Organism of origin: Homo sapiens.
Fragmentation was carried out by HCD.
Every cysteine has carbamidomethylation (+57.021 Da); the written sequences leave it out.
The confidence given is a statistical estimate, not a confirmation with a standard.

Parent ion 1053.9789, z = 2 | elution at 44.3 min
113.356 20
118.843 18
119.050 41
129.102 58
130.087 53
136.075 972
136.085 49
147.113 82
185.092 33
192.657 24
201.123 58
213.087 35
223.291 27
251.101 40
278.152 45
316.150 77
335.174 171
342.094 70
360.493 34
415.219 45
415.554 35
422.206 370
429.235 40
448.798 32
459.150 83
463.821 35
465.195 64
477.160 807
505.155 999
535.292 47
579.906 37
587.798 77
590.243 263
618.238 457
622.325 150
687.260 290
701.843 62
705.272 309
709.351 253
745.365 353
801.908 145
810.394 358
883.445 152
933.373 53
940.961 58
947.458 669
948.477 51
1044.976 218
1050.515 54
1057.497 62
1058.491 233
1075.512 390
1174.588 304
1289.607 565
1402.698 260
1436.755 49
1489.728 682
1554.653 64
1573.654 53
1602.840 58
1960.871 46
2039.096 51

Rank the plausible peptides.
[-17.0265]-QDDYISLDVQHTSSISGMK, probability 99%

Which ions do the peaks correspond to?
  147.11 y1
  278.15 y2
  335.17 y3
  422.21 y4
  535.29 y5
  622.33 y6
  709.35 y7
  810.39 y8
  947.46 y9
  1075.51 y10
  1174.59 y11
  587.80 y11++
  1289.61 y12
  1402.70 y13
  701.84 y13++
  1489.73 y14
  745.37 y14++
  1602.84 y15
  801.91 y15++
  883.45 y16++
  940.96 y17++
  342.09 b3
  505.16 b4
  618.24 b5
  705.27 b6
  933.37 b8
  1960.87 b18
  129.10 y1-H2O
  130.09 y1-NH3
  1057.50 y10-H2O
  1058.49 y10-NH3
  687.26 b6-H2O
  1554.65 b14-H2O
  477.16 a4
  590.24 a5
  1044.98 precursor-H2O++
  201.12 int. IS
  316.15 int. SLD
  415.22 int. SLDV
  429.24 int. ISLD
  136.08 imm(Y)

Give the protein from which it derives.
Intron Large complex component GCFC2 (GCFC2, P16383), residues 153 to 171.

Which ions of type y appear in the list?
y1, y2, y3, y4, y5, y6, y7, y8, y9, y10, y11, y12, y13, y14, y15, y16 and y17.

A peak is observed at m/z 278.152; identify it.
m/z 278.152 = y2; the last 2 residues (MK), charge 1+.